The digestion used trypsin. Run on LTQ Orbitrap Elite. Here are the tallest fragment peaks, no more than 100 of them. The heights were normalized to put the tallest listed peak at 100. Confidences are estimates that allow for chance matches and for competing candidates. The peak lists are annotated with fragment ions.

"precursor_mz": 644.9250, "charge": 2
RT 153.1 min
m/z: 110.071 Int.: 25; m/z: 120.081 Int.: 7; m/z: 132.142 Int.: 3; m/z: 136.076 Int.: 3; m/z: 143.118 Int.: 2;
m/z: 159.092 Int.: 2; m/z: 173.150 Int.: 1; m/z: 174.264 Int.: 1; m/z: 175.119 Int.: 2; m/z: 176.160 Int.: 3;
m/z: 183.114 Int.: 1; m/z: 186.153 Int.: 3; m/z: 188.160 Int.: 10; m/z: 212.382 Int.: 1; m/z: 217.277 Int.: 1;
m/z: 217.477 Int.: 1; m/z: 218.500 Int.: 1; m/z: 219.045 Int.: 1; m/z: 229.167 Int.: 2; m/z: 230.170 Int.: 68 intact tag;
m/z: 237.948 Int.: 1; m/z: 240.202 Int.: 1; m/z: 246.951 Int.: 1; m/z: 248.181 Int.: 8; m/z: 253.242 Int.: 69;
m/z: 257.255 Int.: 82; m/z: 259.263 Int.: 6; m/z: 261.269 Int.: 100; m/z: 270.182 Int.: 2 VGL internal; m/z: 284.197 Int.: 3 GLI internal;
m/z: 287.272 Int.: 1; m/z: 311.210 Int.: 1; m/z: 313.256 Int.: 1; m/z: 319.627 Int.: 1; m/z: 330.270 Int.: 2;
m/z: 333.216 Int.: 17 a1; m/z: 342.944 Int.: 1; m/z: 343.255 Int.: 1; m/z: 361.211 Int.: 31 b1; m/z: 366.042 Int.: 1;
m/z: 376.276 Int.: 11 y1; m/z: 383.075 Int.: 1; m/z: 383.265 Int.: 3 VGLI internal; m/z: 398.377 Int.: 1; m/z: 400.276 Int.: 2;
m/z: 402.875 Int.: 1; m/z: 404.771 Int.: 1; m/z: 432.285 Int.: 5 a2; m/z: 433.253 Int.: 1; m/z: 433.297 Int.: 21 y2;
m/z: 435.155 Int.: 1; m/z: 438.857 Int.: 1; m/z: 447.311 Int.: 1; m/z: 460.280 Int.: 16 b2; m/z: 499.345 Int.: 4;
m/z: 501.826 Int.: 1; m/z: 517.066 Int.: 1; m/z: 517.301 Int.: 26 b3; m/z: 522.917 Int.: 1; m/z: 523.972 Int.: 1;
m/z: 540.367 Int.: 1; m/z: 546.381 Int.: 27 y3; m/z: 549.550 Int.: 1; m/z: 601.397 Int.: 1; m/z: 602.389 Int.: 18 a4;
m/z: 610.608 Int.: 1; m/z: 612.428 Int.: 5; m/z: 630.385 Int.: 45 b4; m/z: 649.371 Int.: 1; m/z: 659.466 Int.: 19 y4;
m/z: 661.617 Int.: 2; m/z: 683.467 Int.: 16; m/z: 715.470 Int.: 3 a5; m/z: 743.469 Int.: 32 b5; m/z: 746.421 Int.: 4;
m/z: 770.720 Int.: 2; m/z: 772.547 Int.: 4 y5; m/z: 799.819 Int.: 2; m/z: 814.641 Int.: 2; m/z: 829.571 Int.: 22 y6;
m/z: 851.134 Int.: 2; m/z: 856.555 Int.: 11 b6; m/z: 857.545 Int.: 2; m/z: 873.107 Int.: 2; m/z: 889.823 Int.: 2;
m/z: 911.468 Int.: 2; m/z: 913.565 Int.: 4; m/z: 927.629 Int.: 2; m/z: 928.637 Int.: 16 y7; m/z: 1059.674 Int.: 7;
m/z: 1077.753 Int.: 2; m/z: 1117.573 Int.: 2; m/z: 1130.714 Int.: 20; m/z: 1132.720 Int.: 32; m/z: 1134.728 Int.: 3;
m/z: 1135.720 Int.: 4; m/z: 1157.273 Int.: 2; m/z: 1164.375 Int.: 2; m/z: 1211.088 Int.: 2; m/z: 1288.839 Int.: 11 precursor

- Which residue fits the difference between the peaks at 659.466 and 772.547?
  Difference 113.081, in line with leucine or isoleucine (L/I) (residue mass 113.084).

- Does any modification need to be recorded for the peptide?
  Yes, it is modified: a TMT 6/10/11-plex tag on the N-terminus and a TMT 6/10/11-plex tag on K8.

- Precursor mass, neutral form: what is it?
  1287.835 Da. Working: subtract the proton mass 1.00728 from the m/z, then multiply by 2.

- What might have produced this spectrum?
  [TMT6plex]-MVGLIIGK[TMT6plex] 99%

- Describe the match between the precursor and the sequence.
  Theory gives m/z 644.9250; the error is then 0.0 ppm.

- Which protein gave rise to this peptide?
  Far upstream element-binding protein (MGAL_10B027877, A0A8B6FWW3), residues 123 to 130.